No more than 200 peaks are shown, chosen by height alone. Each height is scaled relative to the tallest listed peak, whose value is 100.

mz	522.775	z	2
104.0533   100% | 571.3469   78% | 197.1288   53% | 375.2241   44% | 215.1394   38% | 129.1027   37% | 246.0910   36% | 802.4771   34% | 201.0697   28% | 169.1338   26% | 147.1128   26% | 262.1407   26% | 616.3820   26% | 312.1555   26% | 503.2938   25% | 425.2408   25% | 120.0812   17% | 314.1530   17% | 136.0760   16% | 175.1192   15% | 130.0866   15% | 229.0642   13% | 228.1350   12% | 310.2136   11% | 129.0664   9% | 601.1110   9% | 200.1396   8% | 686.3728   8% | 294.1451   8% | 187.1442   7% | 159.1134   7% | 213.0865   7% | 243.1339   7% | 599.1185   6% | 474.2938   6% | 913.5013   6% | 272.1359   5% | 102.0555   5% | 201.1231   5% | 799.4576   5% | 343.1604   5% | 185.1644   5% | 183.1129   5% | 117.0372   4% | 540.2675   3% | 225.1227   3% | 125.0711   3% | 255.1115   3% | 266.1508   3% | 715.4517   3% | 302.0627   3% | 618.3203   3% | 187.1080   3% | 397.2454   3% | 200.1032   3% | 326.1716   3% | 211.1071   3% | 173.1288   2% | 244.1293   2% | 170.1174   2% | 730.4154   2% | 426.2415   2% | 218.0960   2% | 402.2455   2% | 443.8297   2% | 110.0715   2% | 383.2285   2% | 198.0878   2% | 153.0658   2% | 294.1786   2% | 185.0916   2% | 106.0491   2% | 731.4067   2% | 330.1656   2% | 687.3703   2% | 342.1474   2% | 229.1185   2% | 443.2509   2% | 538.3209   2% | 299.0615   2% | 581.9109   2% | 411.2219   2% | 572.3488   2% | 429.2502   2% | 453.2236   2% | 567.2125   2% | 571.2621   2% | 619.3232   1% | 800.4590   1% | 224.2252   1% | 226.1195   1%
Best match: MNLDPVLDK
P(correct): 99%
Modified residues: none; Molecular formula: C45H77N11O15S; Calculated monoisotopic mass: 1043.5321 Da; Cleavages seen: 8 of 8; Protein: Adenine phosphoribosyltransferase (apt, A0A0B7GVQ0)
Fragment matches:
104.0533: imm(M)
129.1027: y1-18
130.0866: y1-17
147.1128: y1
218.0960: a2
229.0642: b2-17
244.1293: y2-18
246.0910: b2
262.1407: y2
310.2136: PVL internal
312.1555: DPV internal
326.1716: LDP internal
342.1474: b3-17
343.1604: NLD internal
375.2241: y3
425.2408: LDPV internal
426.2415: LDPV internal+i
474.2938: y4
571.3469: y5
572.3488: y5+i
686.3728: y6
687.3703: y6+i
799.4576: y7
800.4590: y7+i
913.5013: y8
Probably co-isolated: EISVITLNR [z=2] - y1 175.1192, b2 243.1339, b3 330.1656, y3 402.2455, y4 503.2938, y5 616.3820, y6 715.4517, y7 802.4771

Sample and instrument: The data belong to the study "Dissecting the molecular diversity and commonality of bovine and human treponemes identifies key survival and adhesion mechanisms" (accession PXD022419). Sample conditions: material: cell pellet. Digestion was done with trypsin. The peptides were measured on Q Exactive.